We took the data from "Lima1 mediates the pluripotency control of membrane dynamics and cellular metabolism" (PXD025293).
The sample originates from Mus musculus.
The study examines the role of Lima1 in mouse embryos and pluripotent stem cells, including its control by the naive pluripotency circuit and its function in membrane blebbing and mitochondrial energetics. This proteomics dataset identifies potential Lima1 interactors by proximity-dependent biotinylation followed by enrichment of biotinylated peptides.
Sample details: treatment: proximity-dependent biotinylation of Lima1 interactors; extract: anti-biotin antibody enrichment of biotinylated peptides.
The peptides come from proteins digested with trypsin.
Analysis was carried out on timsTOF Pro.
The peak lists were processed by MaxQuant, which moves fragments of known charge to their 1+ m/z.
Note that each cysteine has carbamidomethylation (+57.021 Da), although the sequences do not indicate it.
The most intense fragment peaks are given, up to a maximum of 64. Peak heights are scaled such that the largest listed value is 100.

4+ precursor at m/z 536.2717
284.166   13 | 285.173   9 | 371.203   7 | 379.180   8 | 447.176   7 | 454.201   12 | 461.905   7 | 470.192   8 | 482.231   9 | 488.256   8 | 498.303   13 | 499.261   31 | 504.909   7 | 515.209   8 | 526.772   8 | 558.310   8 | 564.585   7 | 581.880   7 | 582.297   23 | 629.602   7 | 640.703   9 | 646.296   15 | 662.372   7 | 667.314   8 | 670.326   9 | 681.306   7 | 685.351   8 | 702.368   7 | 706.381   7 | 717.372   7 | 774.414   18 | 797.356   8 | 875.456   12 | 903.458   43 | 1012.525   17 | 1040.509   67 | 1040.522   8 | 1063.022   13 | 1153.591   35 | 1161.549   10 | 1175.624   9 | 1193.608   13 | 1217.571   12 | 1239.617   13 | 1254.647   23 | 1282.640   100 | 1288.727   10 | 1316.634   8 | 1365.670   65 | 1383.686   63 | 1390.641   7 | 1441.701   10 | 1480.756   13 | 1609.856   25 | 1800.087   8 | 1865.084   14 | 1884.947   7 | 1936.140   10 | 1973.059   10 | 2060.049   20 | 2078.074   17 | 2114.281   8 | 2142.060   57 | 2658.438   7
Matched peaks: {"284.166": "y2 +HK", "499.261": "y4 +SQ", "646.296": "y5 +M[Oxidation]", "1239.617": "y10", "498.303": "b4", "774.414": "b6 +FE", "903.458": "b7 +E", "1040.522": "b8 +H", "1153.591": "b9 +L", "1282.640": "b10 +E", "1383.686": "b11 +T", "461.905": "b11(3+)", "482.231": "y4-NH3", "582.297": "y5-CH4SO", "1365.670": "b11-H2O", "875.456": "a7", "1012.525": "a8", "1254.647": "a10", "2142.060": "precursor"}
Leading candidate: LRLDFEEHLETLM[Oxidation]SQHK - 0.99
Molecular formula: C93H148N26O30S; Error: +0.1 ppm; Intensity explained: 54%; Protein's organism: Mus musculus; Observed mass: 2141.058 Da; Order taken from the database: L1-D4, F5-E6, S14-Q15, H16-K17